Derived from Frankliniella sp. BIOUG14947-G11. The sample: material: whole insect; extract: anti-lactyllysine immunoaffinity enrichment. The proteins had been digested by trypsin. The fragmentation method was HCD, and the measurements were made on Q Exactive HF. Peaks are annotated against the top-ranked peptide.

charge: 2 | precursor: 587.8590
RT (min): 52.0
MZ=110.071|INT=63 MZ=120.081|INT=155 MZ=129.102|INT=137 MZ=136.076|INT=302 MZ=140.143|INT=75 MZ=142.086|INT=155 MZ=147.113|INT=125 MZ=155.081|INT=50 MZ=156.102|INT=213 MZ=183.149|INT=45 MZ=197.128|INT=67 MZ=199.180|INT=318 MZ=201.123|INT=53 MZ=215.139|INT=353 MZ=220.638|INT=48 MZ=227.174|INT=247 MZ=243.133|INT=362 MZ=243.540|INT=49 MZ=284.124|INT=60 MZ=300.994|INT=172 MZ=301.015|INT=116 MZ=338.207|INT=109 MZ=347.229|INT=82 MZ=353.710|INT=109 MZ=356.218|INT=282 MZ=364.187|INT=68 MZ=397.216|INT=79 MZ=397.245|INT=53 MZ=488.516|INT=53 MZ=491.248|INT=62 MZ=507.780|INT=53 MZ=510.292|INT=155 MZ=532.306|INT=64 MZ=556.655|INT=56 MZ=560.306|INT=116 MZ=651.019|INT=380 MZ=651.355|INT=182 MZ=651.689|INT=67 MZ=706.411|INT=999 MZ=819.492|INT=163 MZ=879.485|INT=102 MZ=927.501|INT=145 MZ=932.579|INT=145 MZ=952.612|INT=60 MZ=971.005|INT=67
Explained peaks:
* 147.113 = y1 +K
* 347.229 = y2 +K(lac)
* 510.292 = y3 +Y
* 706.411 = y5 +PV
* 353.710 = y5++
* 819.492 = y6 +I
* 932.579 = y7 +L
* 243.133 = b2 +EI
* 356.218 = b3 +L
* 129.102 = y1-H2O
* 338.207 = b3-H2O
* 215.139 = a2
* 197.128 = PV internal
* 199.180 = IL-CO internal
* 227.174 = IL internal
* 364.187 = YK(lac) internal
* 560.306 = PVYK(lac) internal
* 136.076 = Imm-Y
Candidate: EILIPVYK(lac)K - 90%
Mods: lactylation on K8
Calculated mass: 1173.7009 Da
Intensity explained: 61%
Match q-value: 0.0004
Neutral mass: 1173.703 Da